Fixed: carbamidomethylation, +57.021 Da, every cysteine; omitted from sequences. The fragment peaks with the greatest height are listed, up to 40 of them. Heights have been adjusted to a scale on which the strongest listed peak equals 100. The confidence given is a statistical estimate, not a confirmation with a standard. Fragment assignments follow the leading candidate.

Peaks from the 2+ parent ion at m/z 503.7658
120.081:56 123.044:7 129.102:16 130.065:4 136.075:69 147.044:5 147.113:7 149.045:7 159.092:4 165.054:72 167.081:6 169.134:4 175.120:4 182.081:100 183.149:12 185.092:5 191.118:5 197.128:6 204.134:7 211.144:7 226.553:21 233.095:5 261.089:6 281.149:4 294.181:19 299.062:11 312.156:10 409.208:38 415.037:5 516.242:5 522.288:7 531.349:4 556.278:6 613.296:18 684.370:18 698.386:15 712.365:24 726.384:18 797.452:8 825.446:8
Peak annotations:
182.08: y1+
281.15: y2+
211.14: b2+
522.29: b5+
726.38: b7+
825.45: b8+
183.15: a2+
698.39: a7+
797.45: a8+
169.13: int. PV-CO
197.13: int. PV
294.18: int. PPV
312.16: int. PVD
409.21: int. PPVD
516.24: int. PVDFG
556.28: int. PPVDF
613.30: int. PPVDFG
120.08: imm(F)
136.08: imm(Y)
Candidates:
#1 IPPVDFGVY, 0.98
Molecular formula: C50H71N9O13 | Calculated mass: 1005.5171 Da | Matched intensity: 63% | Observed mass: 1005.517 Da | Stretches of unproven order: I1-P2, P3-D5, F6-G7

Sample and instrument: Origin (species): Fervidobacterium pennivorans DSM 9078. Experimental condition: strain: DSM 9078; genome: CP003260. Protease for the digest: trypsin. The measurements were made on Orbitrap Exploris 480.